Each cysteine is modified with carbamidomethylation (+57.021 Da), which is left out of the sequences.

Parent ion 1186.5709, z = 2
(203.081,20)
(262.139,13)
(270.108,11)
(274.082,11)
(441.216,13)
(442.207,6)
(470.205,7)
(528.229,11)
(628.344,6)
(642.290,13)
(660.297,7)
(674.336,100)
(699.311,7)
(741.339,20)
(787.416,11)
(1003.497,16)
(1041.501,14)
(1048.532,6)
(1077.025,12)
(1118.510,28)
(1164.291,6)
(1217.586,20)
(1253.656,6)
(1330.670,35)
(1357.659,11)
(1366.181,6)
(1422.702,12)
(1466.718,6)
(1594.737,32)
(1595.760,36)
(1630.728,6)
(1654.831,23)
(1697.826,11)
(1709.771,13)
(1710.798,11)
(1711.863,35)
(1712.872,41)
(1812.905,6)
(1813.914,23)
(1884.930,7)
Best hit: AFGPDATGPNILVDDTLPSEVDK via the M+1 peak, 0.90
Modified residues: none | Molecular formula: C104H163N25O38 | Share of listed intensity explained: 67% | Species: Homo sapiens
Fragment assignments:
| m/z | ion |
|---|---|
| 262.139 | y2 |
| 270.108 | internal-GPD |
| 470.205 | b5-H2O |
| 528.229 | internal-PSEVD |
| 642.290 | b7-H2O |
| 660.297 | b7 |
| 674.336 | y6 |
| 699.311 | b8-H2O |
| 787.416 | y7 |
| 1003.497 | y9 |
| 1041.501 | b11 |
| 1048.532 | y20²⁺ |
| 1077.025 | y21²⁺ |
| 1118.510 | y10 |
| 1217.586 | y11 |
| 1253.656 | b13 |
| 1330.670 | y12 |
| 1654.831 | y15 |
| 1697.826 | b17 |
| 1711.863 | y16 |
| 1712.872 | y16+i |
| 1812.905 | y17 |
| 1813.914 | y17+i |

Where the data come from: Biological source: Homo sapiens. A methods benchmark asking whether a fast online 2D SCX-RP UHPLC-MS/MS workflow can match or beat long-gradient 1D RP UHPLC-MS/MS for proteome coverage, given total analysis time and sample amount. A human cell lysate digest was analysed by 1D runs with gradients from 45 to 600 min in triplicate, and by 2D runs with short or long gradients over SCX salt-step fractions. Conditions of this sample: material: cell lysate tryptic digest; method: 1D RP UHPLC-MS/MS, 600 min gradient. Fragmentation used: HCD.